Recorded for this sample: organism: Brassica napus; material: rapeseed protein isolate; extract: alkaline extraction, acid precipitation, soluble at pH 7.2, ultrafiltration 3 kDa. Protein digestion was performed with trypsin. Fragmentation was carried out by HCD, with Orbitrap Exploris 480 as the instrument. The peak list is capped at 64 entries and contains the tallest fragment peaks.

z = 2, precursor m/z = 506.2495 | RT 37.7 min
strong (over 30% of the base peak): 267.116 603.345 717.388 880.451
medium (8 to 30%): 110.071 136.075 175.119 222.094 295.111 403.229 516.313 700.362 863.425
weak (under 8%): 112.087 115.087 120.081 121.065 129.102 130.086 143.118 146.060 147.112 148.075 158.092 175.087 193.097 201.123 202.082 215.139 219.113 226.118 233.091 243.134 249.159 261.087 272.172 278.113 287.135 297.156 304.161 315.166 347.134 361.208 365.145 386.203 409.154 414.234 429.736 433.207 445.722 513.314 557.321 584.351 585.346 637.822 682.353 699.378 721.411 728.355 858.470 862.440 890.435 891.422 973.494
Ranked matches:
1. MYNSLVER, probability 99%
Modified residues: none
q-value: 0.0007
Ion assignments:
  112.087 imm(R-NH3)
  136.075 imm(Y)
  158.092 y1-NH3
  175.119 y1
  201.123 internal SL
  202.082 internal NS
  267.116 a2
  278.113 internal YN
  287.135 y2-NH3
  295.111 b2
  297.156 internal NSL-H2O
  304.161 y2
  315.166 internal NSL
  347.134 internal YNS-H2O
  365.145 internal YNS
  386.203 y3-NH3
  403.229 y3
  409.154 b3
  414.234 internal NSLV
  516.313 y4
  603.345 y5
  699.378 y6-H2O
  700.362 y6-NH3
  717.388 y6
  862.440 y7-H2O
  863.425 y7-NH3
  880.451 y7